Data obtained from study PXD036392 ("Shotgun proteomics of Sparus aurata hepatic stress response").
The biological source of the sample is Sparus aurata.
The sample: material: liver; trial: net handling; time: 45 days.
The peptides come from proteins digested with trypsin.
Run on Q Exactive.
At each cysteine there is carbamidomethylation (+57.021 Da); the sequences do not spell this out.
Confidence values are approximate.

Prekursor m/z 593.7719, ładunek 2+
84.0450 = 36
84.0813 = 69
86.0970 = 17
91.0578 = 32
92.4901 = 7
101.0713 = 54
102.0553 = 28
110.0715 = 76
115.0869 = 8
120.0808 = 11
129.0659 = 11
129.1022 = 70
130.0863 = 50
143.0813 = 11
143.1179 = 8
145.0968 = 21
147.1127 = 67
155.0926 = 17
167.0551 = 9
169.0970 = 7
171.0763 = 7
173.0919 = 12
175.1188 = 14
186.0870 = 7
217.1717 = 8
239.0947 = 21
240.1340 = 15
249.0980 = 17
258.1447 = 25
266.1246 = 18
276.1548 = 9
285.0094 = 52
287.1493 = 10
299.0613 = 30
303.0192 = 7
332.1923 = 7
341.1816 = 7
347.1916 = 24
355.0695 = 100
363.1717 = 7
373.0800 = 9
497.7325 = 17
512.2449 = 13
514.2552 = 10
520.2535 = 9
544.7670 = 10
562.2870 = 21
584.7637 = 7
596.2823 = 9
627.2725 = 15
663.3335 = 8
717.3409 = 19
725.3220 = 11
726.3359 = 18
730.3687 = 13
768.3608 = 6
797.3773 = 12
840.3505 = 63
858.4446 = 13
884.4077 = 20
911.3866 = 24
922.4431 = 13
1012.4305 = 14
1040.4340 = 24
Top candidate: FRYEEDAEK (0.98)
Modified residues: none
Monoisotopic mass: 1185.5302 Da
Precursor error: -0.8 ppm
Share of listed intensity explained: 40%
Protein match: U2 small nuclear RNA auxiliary factor 1 (U2AF1, A0A671W024)
Position in protein: 117-125
Organism: Sparus aurata
Identified fragments: 84.0450 imm(E-H2O) | 84.0813 imm(K-NH3) | 102.0553 imm(E) | 120.0808 imm(F) | 129.1022 y1-H2O | 130.0863 y1-NH3 | 147.1127 y1 | 258.1447 y2-H2O | 276.1548 y2 | 287.1493 b2-NH3 | 347.1916 y3 | 584.7637 precursor-H2O 2+ | 596.2823 b4 | 725.3220 b5 | 840.3505 b6 | 911.3866 b7 | 1012.4305 a8 | 1040.4340 b8